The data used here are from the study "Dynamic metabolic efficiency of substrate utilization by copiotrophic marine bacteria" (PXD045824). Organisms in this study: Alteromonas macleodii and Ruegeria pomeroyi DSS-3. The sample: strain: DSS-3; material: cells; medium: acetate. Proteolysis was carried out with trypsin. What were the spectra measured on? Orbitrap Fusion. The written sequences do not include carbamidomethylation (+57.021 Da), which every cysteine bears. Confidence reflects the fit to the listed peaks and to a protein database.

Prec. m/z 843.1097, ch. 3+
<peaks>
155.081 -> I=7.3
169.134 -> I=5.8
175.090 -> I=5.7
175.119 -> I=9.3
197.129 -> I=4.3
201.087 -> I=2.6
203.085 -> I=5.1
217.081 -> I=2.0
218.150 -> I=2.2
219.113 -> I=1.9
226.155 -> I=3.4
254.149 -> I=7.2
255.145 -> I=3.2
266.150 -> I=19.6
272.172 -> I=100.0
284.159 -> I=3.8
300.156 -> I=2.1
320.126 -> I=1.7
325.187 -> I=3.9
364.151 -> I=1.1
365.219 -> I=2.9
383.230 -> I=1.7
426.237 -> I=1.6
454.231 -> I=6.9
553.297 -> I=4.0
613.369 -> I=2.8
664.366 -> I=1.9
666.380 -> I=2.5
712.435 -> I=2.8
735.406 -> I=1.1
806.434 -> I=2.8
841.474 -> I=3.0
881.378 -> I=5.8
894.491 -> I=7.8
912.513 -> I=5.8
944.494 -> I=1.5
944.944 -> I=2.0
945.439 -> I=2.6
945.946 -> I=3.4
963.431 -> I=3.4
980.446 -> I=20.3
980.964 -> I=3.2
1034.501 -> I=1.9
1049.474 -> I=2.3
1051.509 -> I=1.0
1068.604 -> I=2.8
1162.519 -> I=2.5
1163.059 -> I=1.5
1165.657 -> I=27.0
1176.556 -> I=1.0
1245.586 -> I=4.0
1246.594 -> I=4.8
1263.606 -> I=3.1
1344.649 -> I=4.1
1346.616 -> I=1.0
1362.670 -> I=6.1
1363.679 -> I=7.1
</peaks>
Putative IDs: {"KDGNFGFDVPVSVPGVAEVLLDPR": "99%"}
Mods: none; Chemical formula: C115H179N29O35; Monoisotopic mass: 2526.3118 Da; Explained intensity: 80%; Bond coverage: 11 of 23; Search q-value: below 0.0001; Protein's organism: Ruegeria pomeroyi; Observed mass: 2526.307 Da; Residues the ladder does not order: K1-D8, P10-S12, G15-V16, L20-D22
Marked peaks:
<peaks>
155.081 -> I=7.3 <int. PG>
169.134 -> I=5.8 <int. VP-CO>
175.090 -> I=5.7 <unknown>
175.119 -> I=9.3 <y1>
197.129 -> I=4.3 <int. VP>
201.087 -> I=2.6 <int. AE>
203.085 -> I=5.1 <unknown>
217.081 -> I=2.0 <unknown>
218.150 -> I=2.2 <unknown>
219.113 -> I=1.9 <unknown>
226.155 -> I=3.4 <unknown>
254.149 -> I=7.2 <int. VPG>
255.145 -> I=3.2 <y2-NH3>
266.150 -> I=19.6 <int. PVS-H2O>
272.172 -> I=100.0 <y2>
284.159 -> I=3.8 <int. PVS>
300.156 -> I=2.1 <int. VAE>
320.126 -> I=1.7 <int. GFD>
325.187 -> I=3.9 <int. PGVA>
364.151 -> I=1.1 <unknown>
365.219 -> I=2.9 <unknown>
383.230 -> I=1.7 <int. VPVS>
426.237 -> I=1.6 <unknown>
454.231 -> I=6.9 <int. PGVAE>
553.297 -> I=4.0 <int. PGVAEV>
613.369 -> I=2.8 <y5>
664.366 -> I=1.9 <unknown>
666.380 -> I=2.5 <unknown>
712.435 -> I=2.8 <y6>
735.406 -> I=1.1 <unknown>
806.434 -> I=2.8 <unknown>
841.474 -> I=3.0 <y7>
881.378 -> I=5.8 <b8>
894.491 -> I=7.8 <unknown>
912.513 -> I=5.8 <y8>
944.494 -> I=1.5 <unknown>
944.944 -> I=2.0 <unknown>
945.439 -> I=2.6 <unknown>
945.946 -> I=3.4 <unknown>
963.431 -> I=3.4 <unknown>
980.446 -> I=20.3 <b9>
980.964 -> I=3.2 <unknown>
1034.501 -> I=1.9 <unknown>
1049.474 -> I=2.3 <unknown>
1051.509 -> I=1.0 <unknown>
1068.604 -> I=2.8 <y10>
1162.519 -> I=2.5 <unknown>
1163.059 -> I=1.5 <unknown>
1165.657 -> I=27.0 <y11>
1176.556 -> I=1.0 <unknown>
1245.586 -> I=4.0 <b12-H2O>
1246.594 -> I=4.8 <b12-H2O 13C>
1263.606 -> I=3.1 <b12>
1344.649 -> I=4.1 <b13-H2O>
1346.616 -> I=1.0 <unknown>
1362.670 -> I=6.1 <b13>
1363.679 -> I=7.1 <b13 13C>
</peaks>